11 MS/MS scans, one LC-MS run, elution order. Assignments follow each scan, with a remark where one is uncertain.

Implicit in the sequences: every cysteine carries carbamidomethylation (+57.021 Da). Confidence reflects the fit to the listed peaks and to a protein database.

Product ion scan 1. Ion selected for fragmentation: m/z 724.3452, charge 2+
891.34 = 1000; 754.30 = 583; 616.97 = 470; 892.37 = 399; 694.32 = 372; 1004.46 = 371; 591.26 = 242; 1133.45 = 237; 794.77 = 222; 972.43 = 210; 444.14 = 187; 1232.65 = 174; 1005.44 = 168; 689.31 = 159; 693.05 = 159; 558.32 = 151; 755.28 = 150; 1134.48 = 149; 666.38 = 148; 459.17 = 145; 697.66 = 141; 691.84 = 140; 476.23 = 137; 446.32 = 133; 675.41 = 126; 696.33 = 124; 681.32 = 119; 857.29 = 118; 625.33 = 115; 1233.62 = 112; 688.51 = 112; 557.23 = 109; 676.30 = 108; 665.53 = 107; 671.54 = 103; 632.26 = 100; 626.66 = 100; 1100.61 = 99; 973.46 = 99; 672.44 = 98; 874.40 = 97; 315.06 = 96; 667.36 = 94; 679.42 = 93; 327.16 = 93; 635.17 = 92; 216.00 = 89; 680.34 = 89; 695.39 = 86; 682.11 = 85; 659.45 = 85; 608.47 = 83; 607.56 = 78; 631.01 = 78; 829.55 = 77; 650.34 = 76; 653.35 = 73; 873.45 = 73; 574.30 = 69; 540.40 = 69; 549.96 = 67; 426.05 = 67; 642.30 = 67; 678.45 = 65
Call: SQVEIHYDQNSK, secure
Modifications: none
Formula: C61H94N18O23
Calculated mass: 1446.6739 Da
Precursor error: +1.3 ppm
Protein's organism: Mesomycoplasma hyopneumoniae
Explained peaks: b2 at 216.00; b3 at 315.06; b4-H2O at 426.05; b4 at 444.14; y7++ at 446.32; y4-NH3 at 459.17; y4 at 476.23; b5-NH3 at 540.40; b5 at 557.23; y5-NH3 at 574.30; y5 at 591.26; y10++ at 616.97; b11-H2O++ at 642.30; a6 at 666.38; b6 at 694.32; b6 M+1 at 695.39; y6 at 754.30; y6 M+1 at 755.28; a7 at 829.55; b7 at 857.29; y7-H2O at 873.45; y7 at 891.34; y7 M+1 at 892.37; b8 at 972.43; b8 M+1 at 973.46; y8 at 1004.46; y8 M+1 at 1005.44; b9 at 1100.61; y9 at 1133.45; y9 M+1 at 1134.48; y10 at 1232.65; y10 M+1 at 1233.62

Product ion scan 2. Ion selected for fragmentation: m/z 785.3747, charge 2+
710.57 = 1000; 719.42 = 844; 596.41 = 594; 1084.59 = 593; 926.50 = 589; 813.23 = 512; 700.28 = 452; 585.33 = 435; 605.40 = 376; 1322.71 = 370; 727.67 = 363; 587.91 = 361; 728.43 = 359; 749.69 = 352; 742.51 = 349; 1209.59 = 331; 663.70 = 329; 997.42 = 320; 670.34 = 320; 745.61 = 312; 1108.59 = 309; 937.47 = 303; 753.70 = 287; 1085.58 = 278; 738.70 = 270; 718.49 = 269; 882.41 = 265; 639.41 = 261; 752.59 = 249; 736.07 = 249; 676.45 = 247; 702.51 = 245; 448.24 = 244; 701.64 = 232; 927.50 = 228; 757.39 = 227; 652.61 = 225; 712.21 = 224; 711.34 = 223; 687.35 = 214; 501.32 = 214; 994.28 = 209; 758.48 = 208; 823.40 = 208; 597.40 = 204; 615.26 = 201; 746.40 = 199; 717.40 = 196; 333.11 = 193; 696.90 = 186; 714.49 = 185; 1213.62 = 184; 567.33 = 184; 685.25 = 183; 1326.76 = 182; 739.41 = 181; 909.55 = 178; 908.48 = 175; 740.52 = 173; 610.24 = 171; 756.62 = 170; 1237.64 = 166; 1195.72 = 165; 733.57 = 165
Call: DQLESALIDHN(deam)GEK, secure
Modifications: deamidation on N11
Formula: C65H104N18O27
Calculated mass: 1568.7318 Da
Precursor error: +1.9 ppm
Protein's organism: Mesomycoplasma hyopneumoniae
Explained peaks: y3 at 333.11; y4 at 448.24; y5-H2O at 567.33; y5 at 585.33; y12++ at 663.70; y6 at 700.28; b7-H2O at 739.41; b7 at 757.39; y7 at 813.23; y8-H2O at 908.48; y8 at 926.50; y8 M+1 at 927.50; y9 at 997.42; y10 at 1084.59; y10 M+1 at 1085.58; y11 at 1213.62; b11 at 1237.64; y12 at 1326.76

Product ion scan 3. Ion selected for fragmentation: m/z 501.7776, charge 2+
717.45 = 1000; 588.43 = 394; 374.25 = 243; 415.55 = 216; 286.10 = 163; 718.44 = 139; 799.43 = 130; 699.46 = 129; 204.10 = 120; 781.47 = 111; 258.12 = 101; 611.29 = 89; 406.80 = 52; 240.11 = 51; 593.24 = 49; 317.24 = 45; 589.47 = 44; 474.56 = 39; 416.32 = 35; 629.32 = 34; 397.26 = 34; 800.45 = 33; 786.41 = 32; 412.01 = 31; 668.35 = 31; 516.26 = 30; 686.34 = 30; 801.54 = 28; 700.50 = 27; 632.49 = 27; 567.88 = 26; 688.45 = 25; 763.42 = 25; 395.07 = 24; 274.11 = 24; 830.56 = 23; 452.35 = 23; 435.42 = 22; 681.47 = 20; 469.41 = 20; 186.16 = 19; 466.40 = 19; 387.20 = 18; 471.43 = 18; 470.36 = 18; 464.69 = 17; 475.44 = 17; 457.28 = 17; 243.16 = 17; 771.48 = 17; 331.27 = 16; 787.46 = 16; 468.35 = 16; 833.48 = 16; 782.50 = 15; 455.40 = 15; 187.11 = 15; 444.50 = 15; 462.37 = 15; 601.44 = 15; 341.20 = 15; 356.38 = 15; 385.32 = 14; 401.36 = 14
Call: N(deam)GIETIGIGK, secure
Modifications: deamidation on N1
Formula: C43H75N11O16
Calculated mass: 1001.5393 Da
Precursor error: +1.3 ppm
Protein's organism: Mesomycoplasma hyopneumoniae
Explained peaks: y2 at 204.10; a3 at 258.12; b3 at 286.10; y3 at 317.24; y4 at 374.25; b4-H2O at 397.26; b5 at 516.26; y6 at 588.43; y6 M+1 at 589.47; b6-H2O at 611.29; b6 at 629.32; b7-H2O at 668.35; b7 at 686.34; y7-H2O at 699.46; y7-H2O M+1 at 700.50; y7 at 717.45; y7 M+1 at 718.44; b8-H2O at 781.47; b8 at 799.43; b8 M+1 at 800.45; y8 at 830.56

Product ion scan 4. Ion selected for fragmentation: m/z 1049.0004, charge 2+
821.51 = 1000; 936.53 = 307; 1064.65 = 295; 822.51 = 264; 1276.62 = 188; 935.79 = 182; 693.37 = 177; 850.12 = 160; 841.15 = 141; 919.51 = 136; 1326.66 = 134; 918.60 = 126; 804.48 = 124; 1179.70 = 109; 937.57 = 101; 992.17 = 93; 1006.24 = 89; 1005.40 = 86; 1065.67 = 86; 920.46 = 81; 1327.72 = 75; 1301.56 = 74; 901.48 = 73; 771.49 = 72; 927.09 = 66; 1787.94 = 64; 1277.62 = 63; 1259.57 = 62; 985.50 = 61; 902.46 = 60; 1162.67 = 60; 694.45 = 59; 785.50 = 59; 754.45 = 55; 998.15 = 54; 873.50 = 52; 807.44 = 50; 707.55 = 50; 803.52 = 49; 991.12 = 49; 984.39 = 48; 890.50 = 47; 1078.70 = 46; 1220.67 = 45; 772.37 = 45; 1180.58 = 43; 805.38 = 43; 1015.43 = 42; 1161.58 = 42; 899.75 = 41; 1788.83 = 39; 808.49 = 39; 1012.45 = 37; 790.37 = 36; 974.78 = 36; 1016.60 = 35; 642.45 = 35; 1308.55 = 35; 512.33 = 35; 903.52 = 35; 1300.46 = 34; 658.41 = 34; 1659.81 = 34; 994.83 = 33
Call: IIGDENEFDQN(deam)NRLQYK, secure
Modifications: deamidation on N11
Formula: C90H137N25O33
Calculated mass: 2095.9811 Da
Precursor error: +2.5 ppm
Protein's organism: Mesomycoplasma hyopneumoniae
Explained peaks: b6 at 642.45; y5 at 707.55; b7-NH3 at 754.45; b7 at 771.49; b7 M+1 at 772.37; y12++ at 785.50; y6-H2O at 803.52; y6-NH3 at 804.48; y6-NH3 M+1 at 805.38; y6 at 821.51; y6 M+1 at 822.51; y13-H2O++ at 841.15; y13++ at 850.12; a8 at 890.50; b8-NH3 at 901.48; b8 or y7-H2O at 918.60; y7-NH3 at 919.51; y7-NH3 M+1 at 920.46; y7 at 936.53; y7 M+1 at 937.57; b9-H2O at 1015.43; y8 at 1064.65; y8 M+1 at 1065.67; b10 at 1161.58; y9-NH3 at 1162.67; y9 at 1179.70; y9 M+1 at 1180.58; b11-NH3 at 1259.57; b11 at 1276.62; b11 M+1 at 1277.62; y10 at 1326.66; y10 M+1 at 1327.72; b14 at 1659.81; b15 at 1787.94; b15 M+1 at 1788.83

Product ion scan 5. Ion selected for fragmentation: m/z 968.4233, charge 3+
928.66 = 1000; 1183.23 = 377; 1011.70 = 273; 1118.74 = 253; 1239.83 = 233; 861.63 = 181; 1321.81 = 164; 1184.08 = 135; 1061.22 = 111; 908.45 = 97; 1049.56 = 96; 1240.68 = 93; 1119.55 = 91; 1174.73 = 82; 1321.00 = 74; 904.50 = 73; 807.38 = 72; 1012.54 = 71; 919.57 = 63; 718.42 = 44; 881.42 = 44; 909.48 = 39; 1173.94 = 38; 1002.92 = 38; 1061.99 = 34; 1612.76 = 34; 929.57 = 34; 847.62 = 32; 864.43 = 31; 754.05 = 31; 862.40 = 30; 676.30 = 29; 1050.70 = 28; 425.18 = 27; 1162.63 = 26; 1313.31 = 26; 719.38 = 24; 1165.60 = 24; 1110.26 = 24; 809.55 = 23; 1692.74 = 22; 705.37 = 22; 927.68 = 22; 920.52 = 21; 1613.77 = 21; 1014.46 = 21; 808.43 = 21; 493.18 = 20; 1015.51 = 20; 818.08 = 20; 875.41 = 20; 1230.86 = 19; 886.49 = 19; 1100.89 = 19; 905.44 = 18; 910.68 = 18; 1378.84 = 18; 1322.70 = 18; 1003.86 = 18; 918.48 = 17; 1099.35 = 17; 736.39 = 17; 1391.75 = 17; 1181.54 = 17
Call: FNYLEDVNWSQ(deam)DENEDADGRSGTIK, outside chance / FNYLEDVN(deam)WSQDENEDADGRSGTIK, outside chance / FNYLEDVNWSQDEN(deam)EDADGRSGTIK, outside chance / FNYLEDVNWSQDENEDADGRSGTIK isolated at M+1, outside chance
Protein's organism: Mesomycoplasma hyopneumoniae
Explained peaks (best match): b3 at 425.18; y7 at 718.42; y7 M+1 at 719.38; y14++ at 754.05; y15-H2O++ at 809.55; y16++ at 861.63; b7-NH3 at 864.43; b7 at 881.42; y9 at 904.50; y9 M+1 at 905.44; y24+++ at 919.57; y18-H2O++ at 1002.92; y18++ at 1011.70; y19++ at 1061.22; y20++ at 1118.74; y21-H2O++ at 1174.73; b9 at 1181.54; y21++ at 1183.23; y22++ at 1239.83; y23++ at 1321.81

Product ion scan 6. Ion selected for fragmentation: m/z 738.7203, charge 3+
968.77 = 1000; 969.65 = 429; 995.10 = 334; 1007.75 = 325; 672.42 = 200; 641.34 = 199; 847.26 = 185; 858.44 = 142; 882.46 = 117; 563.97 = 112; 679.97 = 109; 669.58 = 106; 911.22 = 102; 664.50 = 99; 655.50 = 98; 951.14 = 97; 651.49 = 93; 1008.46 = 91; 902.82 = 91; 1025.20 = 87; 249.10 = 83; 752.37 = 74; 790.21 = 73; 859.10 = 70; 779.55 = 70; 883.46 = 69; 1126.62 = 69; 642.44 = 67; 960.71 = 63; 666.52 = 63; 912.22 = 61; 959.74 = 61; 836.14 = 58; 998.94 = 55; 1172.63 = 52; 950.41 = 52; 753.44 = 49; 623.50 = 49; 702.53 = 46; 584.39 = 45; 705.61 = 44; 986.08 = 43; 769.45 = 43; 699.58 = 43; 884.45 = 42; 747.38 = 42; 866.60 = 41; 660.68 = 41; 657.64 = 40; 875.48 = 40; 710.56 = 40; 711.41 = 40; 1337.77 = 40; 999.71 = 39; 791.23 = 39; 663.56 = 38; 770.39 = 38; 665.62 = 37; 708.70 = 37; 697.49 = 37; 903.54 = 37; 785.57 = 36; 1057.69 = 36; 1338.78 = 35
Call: YIDQNLKPNPFLQPFSYK isolated at M+2, probable / YIDQNLKPN(deam)PFLQPFSYK isolated at M+1, outside chance
Modifications: none
Formula: C106H154N24O28
Calculated mass: 2211.1364 Da
Protein's organism: Mesomycoplasma hyopneumoniae
Explained peaks (best match): a2 at 249.10; y9++ at 563.97; y5 at 641.34; y5 M+1 at 642.44; y11++ at 669.58; b6 at 747.38; y6-NH3 at 752.37; y6 at 769.45; y13++ at 790.21; y14++ at 847.26; b7-NH3 at 858.44; b7 at 875.48; y7 at 882.46; y7 M+1 at 883.46; y15++ at 911.22; y16++ at 968.77; y17++ at 1025.20; y9 at 1126.62; y11 at 1337.77; y11 M+1 at 1338.78

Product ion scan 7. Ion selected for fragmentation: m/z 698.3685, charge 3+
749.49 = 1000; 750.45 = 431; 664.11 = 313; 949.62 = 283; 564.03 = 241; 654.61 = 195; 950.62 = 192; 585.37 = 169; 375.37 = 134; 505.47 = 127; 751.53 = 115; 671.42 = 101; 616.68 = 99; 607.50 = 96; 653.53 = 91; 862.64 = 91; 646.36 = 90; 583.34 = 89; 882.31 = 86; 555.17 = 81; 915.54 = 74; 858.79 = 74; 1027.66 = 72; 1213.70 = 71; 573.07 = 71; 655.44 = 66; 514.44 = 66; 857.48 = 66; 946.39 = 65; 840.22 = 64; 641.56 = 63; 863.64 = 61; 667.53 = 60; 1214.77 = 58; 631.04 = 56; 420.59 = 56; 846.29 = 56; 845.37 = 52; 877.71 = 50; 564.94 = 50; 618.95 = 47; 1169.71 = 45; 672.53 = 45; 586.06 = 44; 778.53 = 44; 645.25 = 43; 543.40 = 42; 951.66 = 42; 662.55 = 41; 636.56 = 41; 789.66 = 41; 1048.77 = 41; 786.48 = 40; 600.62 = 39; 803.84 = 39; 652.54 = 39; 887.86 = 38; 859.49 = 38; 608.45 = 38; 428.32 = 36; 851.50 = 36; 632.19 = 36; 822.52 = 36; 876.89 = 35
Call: INLSN(deam)QSVSTVSLPFLGMGK, favoured / IN(deam)LSNQSVSTVSLPFLGMGK, outside chance / INLSNQ(deam)SVSTVSLPFLGMGK, outside chance
Protein's organism: Mesomycoplasma hyopneumoniae
Explained peaks (best match): y7++ at 375.37; b4 at 428.32; y5 at 505.47; b5 at 543.40; b11-H2O++ at 564.03; b12-H2O++ at 607.50; b12++ at 616.68; y12++ at 618.95; y6 at 652.54; b13-H2O++ at 664.11; b6 at 671.42; b6 M+1 at 672.53; y7 at 749.49; y7 M+1 at 750.45; b16++ at 851.50; b8 at 857.48; y8 at 862.64; y8 M+1 at 863.64; y9 at 949.62; y9 M+1 at 950.62; y10 at 1048.77; b12-H2O at 1213.70; b12-H2O M+1 at 1214.77

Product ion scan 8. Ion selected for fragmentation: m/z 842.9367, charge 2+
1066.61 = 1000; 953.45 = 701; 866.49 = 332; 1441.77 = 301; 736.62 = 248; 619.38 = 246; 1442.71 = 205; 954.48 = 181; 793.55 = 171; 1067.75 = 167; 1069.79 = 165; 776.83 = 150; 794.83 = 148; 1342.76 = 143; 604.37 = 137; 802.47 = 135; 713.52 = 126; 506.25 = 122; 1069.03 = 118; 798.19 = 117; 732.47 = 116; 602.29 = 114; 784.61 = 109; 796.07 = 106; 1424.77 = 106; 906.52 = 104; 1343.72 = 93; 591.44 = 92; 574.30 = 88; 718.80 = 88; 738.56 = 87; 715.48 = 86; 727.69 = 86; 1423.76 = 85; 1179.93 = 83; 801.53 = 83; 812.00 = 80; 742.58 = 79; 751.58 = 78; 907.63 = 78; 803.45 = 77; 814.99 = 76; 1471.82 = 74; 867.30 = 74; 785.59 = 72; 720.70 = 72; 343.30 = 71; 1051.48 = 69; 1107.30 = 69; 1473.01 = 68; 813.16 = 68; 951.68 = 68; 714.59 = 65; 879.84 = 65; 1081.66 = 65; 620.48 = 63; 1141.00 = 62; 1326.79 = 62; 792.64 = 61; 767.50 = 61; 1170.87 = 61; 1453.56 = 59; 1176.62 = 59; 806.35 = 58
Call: IDYNILSN(deam)FNFVPK, secure
Modifications: deamidation on N8
Formula: C80H117N17O23
Calculated mass: 1683.8508 Da
Precursor error: +4.8 ppm
Protein's organism: Mesomycoplasma hyopneumoniae
Explained peaks: y3 at 343.30; b4 at 506.25; a5 at 591.44; b5-NH3 at 602.29; y5 at 604.37; b5 at 619.38; b5 M+1 at 620.48; b6-NH3 at 715.48; b6 at 732.47; y6 at 751.58; b7-H2O at 801.53; b7-NH3 at 802.47; b7-NH3 M+1 at 803.45; y7 at 866.49; y7 M+1 at 867.30; a8 at 906.52; y8 at 953.45; y8 M+1 at 954.48; y9 at 1066.61; y9 M+1 at 1067.75; b9 at 1081.66; b11 at 1342.76; b11 M+1 at 1343.72; b12-H2O at 1423.76; b12-NH3 at 1424.77; b12 at 1441.77; b12 M+1 at 1442.71

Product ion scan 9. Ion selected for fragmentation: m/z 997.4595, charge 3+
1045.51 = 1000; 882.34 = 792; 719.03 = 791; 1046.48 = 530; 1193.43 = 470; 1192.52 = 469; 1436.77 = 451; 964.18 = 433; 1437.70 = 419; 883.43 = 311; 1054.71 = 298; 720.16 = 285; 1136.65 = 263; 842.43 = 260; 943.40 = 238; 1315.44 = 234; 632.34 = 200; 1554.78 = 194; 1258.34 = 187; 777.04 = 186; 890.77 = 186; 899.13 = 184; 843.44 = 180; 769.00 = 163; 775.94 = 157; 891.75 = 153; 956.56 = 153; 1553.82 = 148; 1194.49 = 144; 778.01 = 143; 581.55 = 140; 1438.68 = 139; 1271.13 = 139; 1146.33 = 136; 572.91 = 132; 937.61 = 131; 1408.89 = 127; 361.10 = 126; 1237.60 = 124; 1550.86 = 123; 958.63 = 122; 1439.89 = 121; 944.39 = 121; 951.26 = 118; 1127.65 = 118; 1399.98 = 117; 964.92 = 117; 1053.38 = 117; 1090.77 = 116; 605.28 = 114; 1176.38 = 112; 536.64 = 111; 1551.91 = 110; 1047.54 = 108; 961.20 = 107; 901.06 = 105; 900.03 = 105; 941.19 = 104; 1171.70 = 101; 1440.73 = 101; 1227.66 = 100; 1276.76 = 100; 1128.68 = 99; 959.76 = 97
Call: RLM(ox)NTPITFADYN(deam)PFFYYNEDWR, favoured / RLM(ox)NTPITFADYNPFFYYNEDWR isolated at M+1, outside chance
Explained peaks (best match): y2 at 361.10; b10++ at 581.55; y4 at 605.28; b5 at 632.34; y10++ at 719.03; b13-H2O++ at 769.00; b7 at 842.43; b7 M+1 at 843.44; y6 at 882.34; y6 M+1 at 883.43; b8 at 943.40; b8 M+1 at 944.39; y7 at 1045.51; y7 M+1 at 1046.48; b18-H2O++ at 1127.65; b18++ at 1136.65; y8 at 1192.52; b19++ at 1193.43; b20++ at 1258.34; b11 at 1276.76; b22++ or y22-H2O++ at 1408.89; y10 at 1436.77; y10 M+1 at 1437.70; b13 at 1554.78

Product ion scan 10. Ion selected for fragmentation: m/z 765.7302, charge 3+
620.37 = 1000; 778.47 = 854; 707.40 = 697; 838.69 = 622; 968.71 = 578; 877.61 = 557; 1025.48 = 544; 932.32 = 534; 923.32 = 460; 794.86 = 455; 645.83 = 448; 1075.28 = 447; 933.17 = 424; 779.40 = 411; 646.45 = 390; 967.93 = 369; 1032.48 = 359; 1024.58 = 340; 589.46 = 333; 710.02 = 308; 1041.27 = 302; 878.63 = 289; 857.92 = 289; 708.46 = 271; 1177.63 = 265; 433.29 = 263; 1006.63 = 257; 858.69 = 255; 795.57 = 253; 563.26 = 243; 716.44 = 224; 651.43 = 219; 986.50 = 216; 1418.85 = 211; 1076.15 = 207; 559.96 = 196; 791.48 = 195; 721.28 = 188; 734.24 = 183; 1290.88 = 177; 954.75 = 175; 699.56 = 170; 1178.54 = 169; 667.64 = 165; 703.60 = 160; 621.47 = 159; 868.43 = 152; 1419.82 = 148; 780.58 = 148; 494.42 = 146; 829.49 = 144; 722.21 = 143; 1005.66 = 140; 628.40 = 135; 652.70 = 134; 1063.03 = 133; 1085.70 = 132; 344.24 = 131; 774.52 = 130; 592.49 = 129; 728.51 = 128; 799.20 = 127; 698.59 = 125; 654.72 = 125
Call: LTFAPNFGEEALQVASGMALTK, secure
Modifications: none
Formula: C103H163N25O32S
Calculated mass: 2294.1617 Da
Precursor error: +3.1 ppm
Protein's organism: Mesomycoplasma hyopneumoniae
Explained peaks: b3-H2O or y3-NH3 at 344.24; b4 at 433.29; y11++ at 559.96; y5 at 563.26; b11++ at 589.46; y6 at 620.37; y6 M+1 at 621.47; b12++ at 645.83; y7 at 707.40; y7 M+1 at 708.46; b13++ at 710.02; b7-NH3 at 774.52; y8 at 778.47; y8 M+1 at 779.40; b7 at 791.48; b15++ at 794.86; b16-H2O++ at 829.49; b16++ at 838.69; b17-H2O++ at 857.92; y9 at 877.61; y9 M+1 at 878.63; y18++ or b18++ at 932.32; b19++ or y19++ at 967.93; y10 at 1005.66; b20++ at 1024.58; y20++ at 1041.27; b21++ at 1075.28; b11 at 1177.63; b11 M+1 at 1178.54; b13 at 1418.85; b13 M+1 at 1419.82

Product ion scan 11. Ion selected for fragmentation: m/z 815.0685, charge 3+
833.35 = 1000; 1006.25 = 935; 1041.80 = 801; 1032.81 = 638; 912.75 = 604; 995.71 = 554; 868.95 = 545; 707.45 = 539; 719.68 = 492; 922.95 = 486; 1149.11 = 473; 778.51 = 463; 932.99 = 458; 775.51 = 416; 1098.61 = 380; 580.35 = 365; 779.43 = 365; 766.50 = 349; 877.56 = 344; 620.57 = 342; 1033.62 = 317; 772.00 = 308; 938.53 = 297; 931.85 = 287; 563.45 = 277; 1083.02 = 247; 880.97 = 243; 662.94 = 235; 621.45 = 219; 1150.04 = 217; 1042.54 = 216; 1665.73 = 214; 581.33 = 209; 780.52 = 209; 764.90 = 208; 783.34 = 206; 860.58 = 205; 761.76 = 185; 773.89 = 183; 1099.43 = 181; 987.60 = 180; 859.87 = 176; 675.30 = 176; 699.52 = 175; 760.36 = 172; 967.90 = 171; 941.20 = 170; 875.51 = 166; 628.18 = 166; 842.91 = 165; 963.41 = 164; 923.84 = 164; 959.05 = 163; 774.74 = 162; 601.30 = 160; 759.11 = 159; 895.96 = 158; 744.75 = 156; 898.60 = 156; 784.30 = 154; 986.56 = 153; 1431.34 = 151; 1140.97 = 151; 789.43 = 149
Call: M(ox)LTFAPNFGEEALQ(deam)VASGMALTK, uncertain / M(ox)LTFAPN(deam)FGEEALQVASGMALTK, outside chance
Explained peaks (best match): y5 at 563.45; b5 at 580.35; y6 at 620.57; b12++ at 662.94; y7 at 707.45; b13++ at 719.68; y8 at 778.51; b15++ at 833.35; b16++ at 868.95; y9 at 877.56; b17++ at 912.75; b8 at 938.53; b18++ at 941.20; y19-H2O++ at 959.05; y20++ at 1041.80; b21++ at 1098.61; b15 at 1665.73

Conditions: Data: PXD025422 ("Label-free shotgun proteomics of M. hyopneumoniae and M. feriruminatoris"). The study's record names Mesomycoplasma hyopneumoniae 232 and Mycoplasma feriruminatoris. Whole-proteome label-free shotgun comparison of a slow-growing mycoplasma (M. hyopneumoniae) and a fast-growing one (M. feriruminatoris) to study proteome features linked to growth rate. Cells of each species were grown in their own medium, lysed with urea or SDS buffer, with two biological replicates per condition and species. Proteolysis: trypsin. Measured on LTQ Orbitrap Velos (CID). Low-resolution MS/MS; allow 0.5 m/z on fragment masses.